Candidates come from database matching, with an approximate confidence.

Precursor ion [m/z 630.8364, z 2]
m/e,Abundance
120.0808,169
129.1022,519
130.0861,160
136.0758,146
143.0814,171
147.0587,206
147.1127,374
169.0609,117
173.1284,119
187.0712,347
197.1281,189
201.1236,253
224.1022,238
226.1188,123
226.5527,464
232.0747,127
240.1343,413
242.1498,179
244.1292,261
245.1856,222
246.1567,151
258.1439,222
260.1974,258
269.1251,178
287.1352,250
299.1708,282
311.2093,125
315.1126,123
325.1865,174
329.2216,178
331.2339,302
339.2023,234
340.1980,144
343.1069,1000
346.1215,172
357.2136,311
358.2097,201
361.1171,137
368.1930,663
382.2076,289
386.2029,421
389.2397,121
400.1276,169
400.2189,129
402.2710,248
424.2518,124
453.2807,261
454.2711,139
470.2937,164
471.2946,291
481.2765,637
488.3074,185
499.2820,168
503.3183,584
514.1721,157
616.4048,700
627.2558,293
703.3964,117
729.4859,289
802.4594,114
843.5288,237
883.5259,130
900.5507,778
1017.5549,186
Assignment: EDTLVTEIVNK
Reliability: 55%
Neutral mass: 1259.658 Da
Ion assignments: y1-H2O = 129.1022; y1 = 147.1127; y2-NH3 = 244.1292; b3 = 346.1215; y1-NH3 = 130.0861; y6 = 703.3964; y7 = 802.4594

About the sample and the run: The sample originates from Fervidobacterium pennivorans DSM 9078. Sample conditions: strain: DSM 9078; genome: CP003260. Proteolytic enzyme: trypsin. The peptides were measured on Orbitrap Exploris 480.